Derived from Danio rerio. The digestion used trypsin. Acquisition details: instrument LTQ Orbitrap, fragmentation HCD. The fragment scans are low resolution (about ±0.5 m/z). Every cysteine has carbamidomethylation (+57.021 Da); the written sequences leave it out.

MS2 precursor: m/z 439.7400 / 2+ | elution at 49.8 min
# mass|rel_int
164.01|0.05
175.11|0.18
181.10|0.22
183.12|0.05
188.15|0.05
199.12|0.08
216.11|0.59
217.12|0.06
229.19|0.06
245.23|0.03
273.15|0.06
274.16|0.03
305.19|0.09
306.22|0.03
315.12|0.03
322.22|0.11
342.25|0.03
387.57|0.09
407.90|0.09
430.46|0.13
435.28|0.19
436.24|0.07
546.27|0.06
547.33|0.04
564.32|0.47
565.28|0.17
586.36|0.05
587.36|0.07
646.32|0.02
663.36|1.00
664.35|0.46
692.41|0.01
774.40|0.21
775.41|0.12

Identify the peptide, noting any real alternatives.
1. SQVEIFR, near certain, 99%

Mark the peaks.
m/z 175.11: y(1)
m/z 188.15: a(2)
m/z 199.12: b(2)-NH3
m/z 216.11: b(2)
m/z 305.19: y(2)-NH3
m/z 315.12: b(3)
m/z 322.22: y(2)
m/z 435.28: y(3)
m/z 436.24: y(3) M+1
m/z 546.27: y(4)-H2O
m/z 564.32: y(4)
m/z 565.28: y(4) M+1
m/z 646.32: y(5)-NH3
m/z 663.36: y(5)
m/z 664.35: y(5) M+1
m/z 774.40: y(6)-NH3
m/z 775.41: y(6)-NH3 M+1

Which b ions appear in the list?
b2 and b3.

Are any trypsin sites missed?
Missed sites: 0.

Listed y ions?
y1, y2, y3, y4 and y5.